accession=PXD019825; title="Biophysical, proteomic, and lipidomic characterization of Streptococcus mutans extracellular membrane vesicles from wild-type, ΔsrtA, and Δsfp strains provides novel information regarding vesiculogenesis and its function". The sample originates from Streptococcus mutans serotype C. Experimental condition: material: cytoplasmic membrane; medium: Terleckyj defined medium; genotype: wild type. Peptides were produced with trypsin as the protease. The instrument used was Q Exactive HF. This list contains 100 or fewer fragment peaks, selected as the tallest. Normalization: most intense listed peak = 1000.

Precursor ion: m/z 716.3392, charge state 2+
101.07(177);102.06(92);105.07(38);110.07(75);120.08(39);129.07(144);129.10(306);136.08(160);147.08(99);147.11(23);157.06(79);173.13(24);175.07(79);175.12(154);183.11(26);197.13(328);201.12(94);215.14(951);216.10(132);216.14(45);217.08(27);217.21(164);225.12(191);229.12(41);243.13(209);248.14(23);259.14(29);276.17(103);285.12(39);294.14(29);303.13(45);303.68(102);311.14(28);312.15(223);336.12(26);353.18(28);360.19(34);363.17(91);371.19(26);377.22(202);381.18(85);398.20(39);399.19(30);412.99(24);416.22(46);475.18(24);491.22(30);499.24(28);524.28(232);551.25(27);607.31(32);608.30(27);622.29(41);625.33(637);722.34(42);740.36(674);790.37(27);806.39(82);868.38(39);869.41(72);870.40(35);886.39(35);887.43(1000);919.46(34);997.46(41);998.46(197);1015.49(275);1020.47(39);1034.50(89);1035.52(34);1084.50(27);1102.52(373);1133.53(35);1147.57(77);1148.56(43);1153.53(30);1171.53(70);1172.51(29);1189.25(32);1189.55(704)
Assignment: ELSSQFDTFTTR (99%)
Modified residues: none; Calculated mass: 1430.6678 Da; Precursor mass error: -2.7 ppm; Bond coverage: 10 of 11; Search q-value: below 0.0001; Protein's organism: Streptococcus mutans; Neutral mass: 1430.664 Da
Peak identities:
| m/z | ion |
|---|---|
| 101.07 | imm(Q) |
| 102.06 | a1 |
| 120.08 | imm(F) |
| 147.08 | internal SS-CO |
| 157.06 | internal SS-H2O |
| 173.13 | internal LS-CO |
| 175.07 | internal SS |
| 175.12 | y1 |
| 183.11 | internal LS-H2O |
| 201.12 | internal LS |
| 215.14 | a2 |
| 216.10 | internal SQ |
| 217.08 | internal DT |
| 225.12 | b2-H2O |
| 243.13 | b2 |
| 259.14 | y2-NH3 |
| 276.17 | y2 |
| 285.12 | internal SSQ-H2O |
| 303.13 | internal SSQ |
| 312.15 | b3-H2O |
| 360.19 | y3-NH3 |
| 363.17 | internal SQF |
| 377.22 | y3 |
| 399.19 | b4-H2O |
| 416.22 | internal LSSQ |
| 499.24 | y8-H2O^2 |
| 524.28 | y4 |
| 607.31 | y5-H2O |
| 608.30 | y5-NH3 |
| 625.33 | y5 |
| 722.34 | y6-H2O |
| 740.36 | y6 |
| 869.41 | y7-H2O |
| 870.40 | y7-NH3 |
| 887.43 | y7 |
| 998.46 | y8-NH3 |
| 1015.49 | y8 |
| 1084.50 | y9-H2O |
| 1102.52 | y9 |
| 1189.55 | y10 |